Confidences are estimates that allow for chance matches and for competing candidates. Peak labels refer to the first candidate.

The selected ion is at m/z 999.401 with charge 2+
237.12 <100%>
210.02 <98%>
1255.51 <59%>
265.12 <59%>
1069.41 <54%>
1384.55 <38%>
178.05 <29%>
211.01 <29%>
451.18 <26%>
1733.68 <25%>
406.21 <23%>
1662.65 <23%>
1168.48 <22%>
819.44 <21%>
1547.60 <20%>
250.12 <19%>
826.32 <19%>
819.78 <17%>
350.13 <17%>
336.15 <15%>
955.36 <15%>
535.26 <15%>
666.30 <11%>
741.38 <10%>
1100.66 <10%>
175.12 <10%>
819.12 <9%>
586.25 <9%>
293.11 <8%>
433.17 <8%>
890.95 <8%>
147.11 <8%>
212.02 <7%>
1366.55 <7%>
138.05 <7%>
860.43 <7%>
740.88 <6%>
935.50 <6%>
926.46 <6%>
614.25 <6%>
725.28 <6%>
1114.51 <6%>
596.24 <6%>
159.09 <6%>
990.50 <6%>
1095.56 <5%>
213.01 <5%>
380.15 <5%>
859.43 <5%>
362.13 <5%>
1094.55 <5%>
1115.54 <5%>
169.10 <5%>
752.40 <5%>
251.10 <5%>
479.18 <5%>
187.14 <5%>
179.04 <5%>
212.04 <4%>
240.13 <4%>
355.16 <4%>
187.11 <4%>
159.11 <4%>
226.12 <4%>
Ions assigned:
147.11 y1 +K
250.12 y2 +C
406.21 y4 +GV
535.26 y5 +E
666.30 y6 +M
826.32 y7 +C[+57.0215]
955.36 y8 +E
1069.41 y9 +N
1168.48 y10 +V
1255.51 y11 +S
1384.55 y12 +E
1547.60 y13 +Y
1662.65 y14 +D
1733.68 y15 +A
265.12 b2 +TY
336.15 b3 +A
451.18 b4 +D
614.25 b5 +Y
1366.55 y12-H2O
433.17 b4-H2O
596.24 b5-H2O
725.28 b6-H2O
237.12 a2
586.25 a5
159.11 int. SV-CO
169.10 int. SV-H2O
187.11 int. SV
293.11 int. YE
350.13 int. YAD
362.13 int. YES-H2O
380.15 int. YES
479.18 int. ADYE
Best match: TYADYESVNEC[+57.0215]MEGVCK
ID confidence: very high
Molecular formula: C82H124N20O32S3
Calculated mass: 1996.7853 Da
Matched intensity: 64%
Taxon: Mus musculus
Measured neutral mass: 1996.787 Da

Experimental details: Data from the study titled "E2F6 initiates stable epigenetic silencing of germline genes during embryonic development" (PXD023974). Derived from Mus musculus. The study asks how the transcription factor E2F6, a PRC1.6 subunit, targets DNA methylation silencing to germline genes in early mouse embryonic development. For the proteomics part, anti-HA immunoprecipitations from nuclear extracts of mouse embryonic stem cells stably expressing 3xHA-E2F6 were compared with immunoprecipitations from untransfected control cells to identify E2F6 interaction partners. The sample: strain: E14TG2a embryonic stem cells; material: nuclear extract; genotype: 3xHA-E2F6 expressing; treatment: anti-HA immunoprecipitation. Which instrument? Q Exactive Plus.